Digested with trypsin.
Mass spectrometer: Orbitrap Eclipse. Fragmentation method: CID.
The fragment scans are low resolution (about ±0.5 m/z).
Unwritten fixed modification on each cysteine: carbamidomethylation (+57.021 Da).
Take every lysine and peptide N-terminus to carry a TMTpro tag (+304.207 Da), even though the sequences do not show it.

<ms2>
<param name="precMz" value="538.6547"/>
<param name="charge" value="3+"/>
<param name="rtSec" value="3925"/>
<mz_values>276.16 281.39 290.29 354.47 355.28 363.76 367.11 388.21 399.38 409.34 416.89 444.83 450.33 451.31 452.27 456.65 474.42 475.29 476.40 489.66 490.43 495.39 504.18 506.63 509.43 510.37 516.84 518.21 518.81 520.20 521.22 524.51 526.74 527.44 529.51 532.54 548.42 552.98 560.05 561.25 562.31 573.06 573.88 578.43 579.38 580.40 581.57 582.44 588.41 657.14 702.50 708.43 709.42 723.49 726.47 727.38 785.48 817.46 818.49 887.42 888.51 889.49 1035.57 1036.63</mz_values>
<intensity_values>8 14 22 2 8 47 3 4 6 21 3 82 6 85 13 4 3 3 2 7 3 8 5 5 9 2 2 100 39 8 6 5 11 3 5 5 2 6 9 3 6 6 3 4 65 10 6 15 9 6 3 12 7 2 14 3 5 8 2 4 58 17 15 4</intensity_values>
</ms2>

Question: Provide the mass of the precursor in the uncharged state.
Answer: Neutral mass: 1612.942 Da; formula: (m/z − 1.00728) × 3.

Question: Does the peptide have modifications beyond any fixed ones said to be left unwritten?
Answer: No.

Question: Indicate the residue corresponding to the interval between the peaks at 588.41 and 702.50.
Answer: For a gap of 114.09, the match is asparagine (N), with residue mass 114.04.

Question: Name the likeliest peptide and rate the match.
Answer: GLLNDAFQK
Match confidence: 99%

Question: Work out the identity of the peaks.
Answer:
m/z 451.31: y_1+
m/z 579.38: y_2+
m/z 290.29: y_2++
m/z 726.47: y_3+
m/z 363.76: y_3++
m/z 399.38: y_4++
m/z 475.29: b_2+
m/z 588.41: b_3+
m/z 702.50: b_4+
m/z 817.46: b_5+
m/z 409.34: b_5++
m/z 888.51: b_6+
m/z 444.83: b_6++
m/z 1035.57: b_7+
m/z 518.21: b_7++
m/z 582.44: b_8++
m/z 708.43: y_3-H2O+
m/z 509.43: b_7-H2O++
m/z 452.27: y_1+ M+1
m/z 580.40: y_2+ M+1
m/z 727.38: y_3+ M+1
m/z 818.49: b_5+ M+1
m/z 889.49: b_6+ M+1
m/z 1036.63: b_7+ M+1

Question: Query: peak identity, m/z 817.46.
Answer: m/z 817.46, ion b_5+, the first 5 residues (GLLND), charge 1+.

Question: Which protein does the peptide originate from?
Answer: Bifunctional epoxide hydrolase 2 (EPHX2, P34913), residues 35 to 43.